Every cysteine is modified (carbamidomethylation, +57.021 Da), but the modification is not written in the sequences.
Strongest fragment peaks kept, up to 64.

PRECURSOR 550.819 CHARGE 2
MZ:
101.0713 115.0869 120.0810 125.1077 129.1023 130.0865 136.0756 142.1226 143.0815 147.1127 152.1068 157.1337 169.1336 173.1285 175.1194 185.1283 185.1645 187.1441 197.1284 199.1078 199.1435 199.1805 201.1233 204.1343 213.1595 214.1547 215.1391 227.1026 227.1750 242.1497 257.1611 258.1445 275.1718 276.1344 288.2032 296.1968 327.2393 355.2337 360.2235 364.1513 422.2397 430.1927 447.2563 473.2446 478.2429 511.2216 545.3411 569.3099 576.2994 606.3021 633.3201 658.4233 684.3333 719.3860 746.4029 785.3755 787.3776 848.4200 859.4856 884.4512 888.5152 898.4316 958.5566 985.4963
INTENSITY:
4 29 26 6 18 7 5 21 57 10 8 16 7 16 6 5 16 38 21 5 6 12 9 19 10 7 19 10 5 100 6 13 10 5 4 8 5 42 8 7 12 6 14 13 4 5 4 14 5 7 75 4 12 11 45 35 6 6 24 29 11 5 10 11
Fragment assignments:
* 147.1127 = y1 +K
* 204.1343 = y2 +G
* 360.2235 = y4 +GV
* 447.2563 = y5 +S
* 576.2994 = y6 +E
* 633.3201 = y7 +G
* 746.4029 = y8 +I
* 859.4856 = y9 +L
* 958.5566 = y10 +V
* 143.0815 = b1 +(carb)-V
* 242.1497 = b2 +V
* 355.2337 = b3 +L
* 129.1023 = y1-H2O
* 130.0865 = y1-NH3
* 115.0869 = a1
* 214.1547 = a2
* 327.2393 = a3
* 185.1645 = internal-VL-CO
* 199.1805 = internal-LI-CO
* 213.1595 = internal-VL
* 227.1750 = internal-LI
Sequence: (carb)-VVLIGESGVGK [near certain, 99%]
Modified residues: carbamylation on the N-terminus | Share of listed intensity explained: 52% | Species: Homo sapiens | Order not fixed by the main ion series: G8-V9

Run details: Sample source (organism): Homo sapiens. Experimental condition: material: cell line; strain: SNU119. Protease: trypsin. MS2 fragmentation method: HCD.